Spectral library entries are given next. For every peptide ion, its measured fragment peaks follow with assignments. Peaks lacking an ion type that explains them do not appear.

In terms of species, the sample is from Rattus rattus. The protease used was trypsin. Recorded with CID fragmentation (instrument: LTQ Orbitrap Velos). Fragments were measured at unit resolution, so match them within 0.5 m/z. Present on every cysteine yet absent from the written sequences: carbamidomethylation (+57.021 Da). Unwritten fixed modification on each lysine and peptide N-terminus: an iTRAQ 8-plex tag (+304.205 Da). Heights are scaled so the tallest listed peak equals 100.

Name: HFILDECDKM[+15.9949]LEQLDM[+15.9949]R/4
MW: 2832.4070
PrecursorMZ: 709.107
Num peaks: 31
295.23 54 b2++
322.35 40 y2+
351.72 49 b3++
408.45 21 b4++
414.36 16 a1+
437.23 13 y3+
442.36 100 b1+
443.44 13 b1+ isotope
465.93 64 b5++
530.40 22 b6++
550.40 20 y4+
561.35 11 a2+
589.56 70 b2+
590.42 28 b2+ isotope
610.52 10 b7++
639.11 55 b10+++
678.44 51 y5+
679.39 16 y5+ isotope
750.63 31 y9++
807.48 49 y6+
815.63 15 b4+
838.21 43 b15+++
884.32 30 b9++
920.68 35 y7+
930.61 16 b5+
931.64 11 b5+ isotope
952.64 34 y12++
957.84 12 b10++
1014.09 9 b11++
1066.46 56 y14++
1078.86 17 b12++
Assignment confidence: 0.99

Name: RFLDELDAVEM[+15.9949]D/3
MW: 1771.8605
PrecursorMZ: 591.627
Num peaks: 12
281.16 66 y2+
410.18 56 y3+
411.24 10 y3+ isotope
509.11 7 y4+
562.32 10 y5-H2O+
563.39 4 y5-H2O+ isotope
597.52 12 b7++
632.99 66 b8++
682.60 100 b9++
693.52 18 a3+
747.19 55 b10++
820.64 9 b11++
Assignment confidence: 0.99

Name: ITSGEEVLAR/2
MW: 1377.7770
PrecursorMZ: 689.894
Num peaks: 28
229.15 2 y2-NH3+
390.43 9 a1+
418.35 37 b1+
419.31 3 b1+ isotope
458.36 12 y4+
459.45 4 y4+ isotope
501.32 6 b2-H2O+
519.47 3 b2+
587.40 16 y5+
606.42 6 b3+
698.52 2 y6-H2O+
716.55 3 y6+
773.55 13 y7+
792.58 6 b5+
793.50 4 b5+ isotope
860.51 23 y8+
861.53 9 y8+ isotope
921.55 14 b6+
922.47 6 b6+ isotope
943.58 5 y9-H2O+
961.57 100 y9+
962.62 36 y9+ isotope
1020.67 11 b7+
1021.65 4 b7+ isotope
1133.70 10 b8+
1134.68 3 b8+ isotope
1204.78 3 b9+
1205.79 2 b9+ isotope
Assignment confidence: 0.99

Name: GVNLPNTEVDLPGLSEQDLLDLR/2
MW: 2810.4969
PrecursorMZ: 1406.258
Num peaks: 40
403.34 6 y3+
433.37 9 a2+
461.22 38 b2+
575.43 24 b3+
629.48 29 y5+
630.50 9 y5+ isotope
670.40 8 b4-H2O+
688.54 45 b4+
689.46 15 b4+ isotope
744.51 8 y6+
785.54 11 b5+
872.64 6 y7+
982.72 10 b7-H2O+
1001.74 2 y8+
1088.63 17 y9+
1112.74 9 b8-NH3+
1201.79 7 y10+
1211.63 2 b9-NH3+
1326.76 29 b10-NH3+
1327.80 6 b10-NH3+ isotope
1338.80 5 y12-NH3+
1339.89 2 y12-NH3+ isotope
1343.89 100 b10+
1344.83 52 b10+ isotope
1355.81 97 y12+
1356.81 56 y12+ isotope
1451.77 5 y13-NH3+
1452.95 5 y13-NH3+ isotope
1456.97 19 b11+
1468.88 86 y13+
1553.97 4 b12+
1555.01 5 b12+ isotope
1566.80 12 y14-NH3+
1584.00 31 y14+
1584.97 12 y14+ isotope
1611.01 12 b13+
1683.12 22 y15+
1684.04 13 y15+ isotope
1706.84 2 b14-NH3+
1913.21 3 y17+
Assignment confidence: 0.99

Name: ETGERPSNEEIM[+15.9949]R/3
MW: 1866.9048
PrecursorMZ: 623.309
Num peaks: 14
434.32 55 b1+
496.28 5 y8++
535.35 7 b2+
564.37 9 y4+ or a3+
574.40 16 y9++ or b3-H2O+
592.25 9 b3+
652.97 42 b9++
717.61 100 b10++
721.44 19 b4+
722.48 6 b4+ isotope
774.06 37 b11++
807.38 7 y6+
991.59 11 y8+
992.59 6 y8+ isotope
Assignment confidence: 0.99